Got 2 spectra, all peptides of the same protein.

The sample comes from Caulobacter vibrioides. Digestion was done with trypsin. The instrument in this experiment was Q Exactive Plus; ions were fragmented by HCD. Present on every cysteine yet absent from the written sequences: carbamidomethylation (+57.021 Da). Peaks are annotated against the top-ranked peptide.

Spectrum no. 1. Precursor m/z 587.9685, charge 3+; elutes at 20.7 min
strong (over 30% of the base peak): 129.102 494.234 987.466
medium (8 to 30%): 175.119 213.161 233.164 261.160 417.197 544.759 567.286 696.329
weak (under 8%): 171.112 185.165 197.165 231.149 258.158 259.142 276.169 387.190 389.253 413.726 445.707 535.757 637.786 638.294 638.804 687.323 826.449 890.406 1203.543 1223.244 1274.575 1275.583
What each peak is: 987.466 = y8; 494.234 = y8²⁺; 233.164 = int FI-CO; 544.759 = y9²⁺; 696.329 = y5; 417.197 = y6²⁺; 175.119 = y1; 261.160 = int FI; 567.286 = y4; 687.323 = y12²⁺; 1275.583 = y11+i; 259.142 = b2-NH3; 1274.575 = y11; 1203.543 = y10; 171.112 = int VA; 258.158 = b2-H2O; 389.253 = b3; 890.406 = y7; 445.707 = y7²⁺; 637.786 = y11²⁺; 535.757 = y9-H2O²⁺; 276.169 = b2
First choice: KFIVADTPGHEQYTR - secure, 98%

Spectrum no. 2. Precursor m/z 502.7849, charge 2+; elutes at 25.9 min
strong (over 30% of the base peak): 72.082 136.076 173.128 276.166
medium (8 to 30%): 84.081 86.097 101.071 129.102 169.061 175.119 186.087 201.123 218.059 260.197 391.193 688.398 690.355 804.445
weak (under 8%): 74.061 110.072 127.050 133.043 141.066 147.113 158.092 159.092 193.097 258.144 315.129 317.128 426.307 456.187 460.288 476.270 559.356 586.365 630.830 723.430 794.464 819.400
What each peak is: 173.128 = a2; 72.082 = V immonium; 804.445 = y8; 84.081 = K-NH3 immonium; 201.123 = b2; 86.097 = L/I immonium; 129.102 = y1-H2O; 260.197 = y2; 147.113 = y1; 476.270 = y4; 74.061 = a1; 258.144 = b3
First choice: TVGASITDIK - secure, 99%
Likely also present: ANEWLDTR (2+, m/z 502.74): 175.119 = y1; 186.087 = b2; 276.166 = y2; 315.129 = b3; 391.193 = y3; 690.355 = y5; 819.400 = y6

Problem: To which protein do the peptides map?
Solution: Multifunctional fusion protein (cysC, A0A0H3C9Q7).

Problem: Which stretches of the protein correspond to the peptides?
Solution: KFIVADTPGHEQYTR (105-119), TVGASITDIK (359-368).

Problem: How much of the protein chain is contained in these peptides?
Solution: Coverage by residue: 25 of 635 (4%).